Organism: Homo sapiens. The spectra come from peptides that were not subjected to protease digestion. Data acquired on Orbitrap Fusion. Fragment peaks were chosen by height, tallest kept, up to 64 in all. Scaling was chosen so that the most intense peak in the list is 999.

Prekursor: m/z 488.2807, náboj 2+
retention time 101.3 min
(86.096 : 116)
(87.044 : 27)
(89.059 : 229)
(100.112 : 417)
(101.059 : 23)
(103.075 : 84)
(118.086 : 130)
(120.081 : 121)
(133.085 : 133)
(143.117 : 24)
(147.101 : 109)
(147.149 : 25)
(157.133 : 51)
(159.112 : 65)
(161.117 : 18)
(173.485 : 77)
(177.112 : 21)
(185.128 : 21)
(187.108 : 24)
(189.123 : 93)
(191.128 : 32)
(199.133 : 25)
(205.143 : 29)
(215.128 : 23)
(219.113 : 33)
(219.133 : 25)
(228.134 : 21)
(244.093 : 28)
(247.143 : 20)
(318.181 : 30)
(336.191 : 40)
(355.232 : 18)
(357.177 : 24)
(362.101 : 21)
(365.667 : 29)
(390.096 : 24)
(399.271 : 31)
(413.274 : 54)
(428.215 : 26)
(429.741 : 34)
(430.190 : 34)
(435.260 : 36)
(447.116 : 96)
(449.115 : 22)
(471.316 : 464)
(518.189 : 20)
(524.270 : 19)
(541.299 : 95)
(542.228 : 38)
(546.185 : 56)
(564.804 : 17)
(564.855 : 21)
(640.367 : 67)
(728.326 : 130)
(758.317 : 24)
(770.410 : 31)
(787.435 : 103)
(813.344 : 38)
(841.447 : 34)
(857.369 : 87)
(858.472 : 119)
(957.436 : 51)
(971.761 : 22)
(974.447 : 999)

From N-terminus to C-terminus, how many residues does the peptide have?
Its length is 9 residues.

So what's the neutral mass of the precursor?
The calculation (m/z − 1.00728) × 2 returns 974.547 Da.

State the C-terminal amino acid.
The residue is valine (V).

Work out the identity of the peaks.
y1 +V at 118.086, y2 +A at 189.123, y3 +F at 336.191, y4 +V at 435.260, b2 +AL at 185.128, b4 +EN at 428.215, b5 +I at 541.299, b6 +V at 640.367, b7 +F at 787.435, b8 +A at 858.472, y3-H2O at 318.181, b5-NH3 at 524.270, b7-NH3 at 770.410, b8-NH3 at 841.447, a2 at 157.133, LEN internal at 357.177, imm(L/I) at 86.096, imm(F) at 120.081

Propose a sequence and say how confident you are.
- ALENIVFAV [0.99]

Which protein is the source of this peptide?
All trans-polyprenyl-diphosphate synthase PDSS2 (PDSS2, Q86YH6), residues 387 to 395.

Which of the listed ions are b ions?
b2, b4, b5, b6, b7 and b8.

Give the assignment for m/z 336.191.
Identity of m/z 336.191: y3 - the last 3 residues (FAV), charge 1+.